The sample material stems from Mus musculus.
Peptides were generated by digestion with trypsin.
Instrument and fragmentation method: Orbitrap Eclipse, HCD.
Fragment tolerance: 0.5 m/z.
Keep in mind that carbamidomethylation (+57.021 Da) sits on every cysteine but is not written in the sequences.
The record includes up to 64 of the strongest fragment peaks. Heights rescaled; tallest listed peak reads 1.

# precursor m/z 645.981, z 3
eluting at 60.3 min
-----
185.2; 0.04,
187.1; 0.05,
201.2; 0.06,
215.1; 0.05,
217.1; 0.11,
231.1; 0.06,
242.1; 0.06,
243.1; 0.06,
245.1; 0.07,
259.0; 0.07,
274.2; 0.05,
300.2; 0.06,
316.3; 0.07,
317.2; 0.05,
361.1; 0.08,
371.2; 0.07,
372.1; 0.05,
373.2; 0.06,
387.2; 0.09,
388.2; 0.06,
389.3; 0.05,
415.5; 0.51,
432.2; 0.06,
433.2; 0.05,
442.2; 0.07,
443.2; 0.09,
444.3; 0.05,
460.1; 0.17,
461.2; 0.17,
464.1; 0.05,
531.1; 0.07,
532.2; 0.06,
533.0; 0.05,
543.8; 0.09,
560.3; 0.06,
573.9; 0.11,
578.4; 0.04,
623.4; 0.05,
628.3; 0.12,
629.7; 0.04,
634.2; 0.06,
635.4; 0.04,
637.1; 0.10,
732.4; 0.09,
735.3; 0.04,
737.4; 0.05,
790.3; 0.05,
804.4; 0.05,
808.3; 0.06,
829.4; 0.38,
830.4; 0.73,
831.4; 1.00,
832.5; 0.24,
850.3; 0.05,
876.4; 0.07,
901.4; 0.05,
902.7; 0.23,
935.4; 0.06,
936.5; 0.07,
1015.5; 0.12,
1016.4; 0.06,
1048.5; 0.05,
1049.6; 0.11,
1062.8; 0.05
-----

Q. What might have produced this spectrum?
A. EEYGVTELGEPSNSAVVR (99%)

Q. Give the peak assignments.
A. [(274.2, "y2"), (373.2, "y3"), (187.1, "y3^2"), (732.4, "y7"), (829.4, "y8"), (415.5, "y8^2"), (1015.5, "y10"), (259.0, "b2"), (808.3, "b7"), (628.3, "y6-17"), (830.4, "y16-18^2"), (560.3, "b5-18"), (790.3, "b7-18"), (637.1, "b12-18^2"), (231.1, "a2"), (461.2, "b8^2 or b4-18"), (1016.4, "y10 13C")]

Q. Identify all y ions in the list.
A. y2, y3, y7, y8 and y10.